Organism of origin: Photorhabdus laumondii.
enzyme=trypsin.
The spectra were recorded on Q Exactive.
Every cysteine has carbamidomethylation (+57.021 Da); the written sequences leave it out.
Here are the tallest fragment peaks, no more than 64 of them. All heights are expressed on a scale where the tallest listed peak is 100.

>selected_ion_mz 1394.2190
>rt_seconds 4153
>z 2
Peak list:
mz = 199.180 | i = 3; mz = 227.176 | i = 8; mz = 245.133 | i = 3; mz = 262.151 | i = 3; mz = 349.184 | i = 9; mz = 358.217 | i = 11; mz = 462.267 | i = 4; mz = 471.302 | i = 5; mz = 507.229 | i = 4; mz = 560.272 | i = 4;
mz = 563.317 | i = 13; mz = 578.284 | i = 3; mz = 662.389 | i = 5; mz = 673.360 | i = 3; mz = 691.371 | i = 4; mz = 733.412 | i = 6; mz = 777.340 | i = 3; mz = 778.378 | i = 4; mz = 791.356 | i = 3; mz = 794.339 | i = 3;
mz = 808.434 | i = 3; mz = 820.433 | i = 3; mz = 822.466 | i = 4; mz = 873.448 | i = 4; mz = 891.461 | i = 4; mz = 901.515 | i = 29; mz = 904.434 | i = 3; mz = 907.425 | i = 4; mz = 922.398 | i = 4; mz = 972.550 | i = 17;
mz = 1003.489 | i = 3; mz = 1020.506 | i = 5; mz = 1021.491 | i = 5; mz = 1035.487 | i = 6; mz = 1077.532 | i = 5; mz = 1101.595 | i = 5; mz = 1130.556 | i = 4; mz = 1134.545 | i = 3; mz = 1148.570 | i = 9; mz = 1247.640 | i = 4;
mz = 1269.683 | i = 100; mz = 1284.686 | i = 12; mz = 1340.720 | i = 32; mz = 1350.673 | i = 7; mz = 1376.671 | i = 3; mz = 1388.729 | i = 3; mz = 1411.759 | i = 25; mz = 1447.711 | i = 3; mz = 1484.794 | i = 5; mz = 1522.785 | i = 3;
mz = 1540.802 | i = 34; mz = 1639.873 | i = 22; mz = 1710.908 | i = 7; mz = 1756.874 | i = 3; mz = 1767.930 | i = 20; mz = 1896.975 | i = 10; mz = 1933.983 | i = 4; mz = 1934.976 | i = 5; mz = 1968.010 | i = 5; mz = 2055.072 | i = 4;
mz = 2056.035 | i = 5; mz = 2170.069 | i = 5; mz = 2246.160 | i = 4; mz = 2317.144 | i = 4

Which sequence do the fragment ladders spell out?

The precursor sits at m/z 1394.2190 with charge 2+, so the neutral mass is 2786.423 Da.

y ions read from the C-terminal end; the starting point is water plus a proton (19.018):
y2 262.151: +243.133 = possibly D + K, or R + S (order not shown)
y3 349.184: +87.033 = S
y4 462.267: +113.083 = L/I
y5 563.317: +101.050 = T
y6 662.389: +99.072 = V
y? 901.515: +239.126 = a gap, not read here
y? 972.550: +71.035 = A
y? 1101.595: +129.045 = E
y? 1269.683: +168.088 = possibly A + P (order not shown)
y? 1340.720: +71.037 = A
y? 1411.759: +71.039 = A
y? 1540.802: +129.043 = E
y? 1639.873: +99.071 = V
y? 1710.908: +71.035 = A
y? 1767.930: +57.022 = G
y? 1896.975: +129.045 = E
y? 1968.010: +71.035 = A
y? 2170.069: +202.059 = possibly A + M, or D + S (order not shown)
y? 2317.144: +147.075 = F
How far from the last y ion to MH+? 470.29 = a gap, not read here

b ladder (N-terminus first), start = proton (1.007):
b2 227.176: +226.169 = tentatively L/I + L/I
b3 358.217: +131.041 = M
b4 471.302: +113.085 = L/I
b? 820.433: +349.131 = possibly W + Y (order not shown)
b? 891.461: +71.028 = A
b? 1020.506: +129.045 = E
b? 1077.532: +57.026 = G
b? 1148.570: +71.038 = A
b? 1247.640: +99.070 = V
b? 1376.671: +129.031 = E
b? 1447.711: +71.040 = A

Combined: <226.169>MLF<202.059>AEGAVEAA<168.088>EA<239.126>VTLS<243.133>. These steps give only the mass of each gap. Read L as L or I.

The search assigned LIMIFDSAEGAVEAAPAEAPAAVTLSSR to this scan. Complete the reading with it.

Gap 226.169 -> LI (226.168)
Gap 202.059 -> DS (202.059)
Gap 168.088 -> PA (168.090)
Gap 239.126 -> PAA (239.127)
Gap 243.133 -> SR (243.133)
Whole peptide: calculated 2786.416 Da, measured 2786.423.

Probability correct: 0.99
Explained peaks: 1269.683: y13, 1540.802: y16, 1340.720: y14, 901.515: y9, 1411.759: y15, 1639.873: y17, 1767.930: y19, 972.550: y10, 563.317: y5, 358.217: b3, 1896.975: y20, 1148.570: b11, 349.184: y3, 227.176: b2, 1710.908: y18, 1077.532: b10, 2170.069: y23, 471.302: b4, 1968.010: y21, 662.389: y6, 1101.595: y11, 1020.506: b9, 891.461: b8, 1247.640: b12, 507.229: internal-MIFD, 873.448: b8-H2O, 2317.144: y24, 462.267: y4, 1130.556: b11-H2O, 1447.711: b14, 1522.785: y16-H2O, 1376.671: b13, 820.433: b7, 199.180: a2, 245.133: internal-IM, 262.151: y2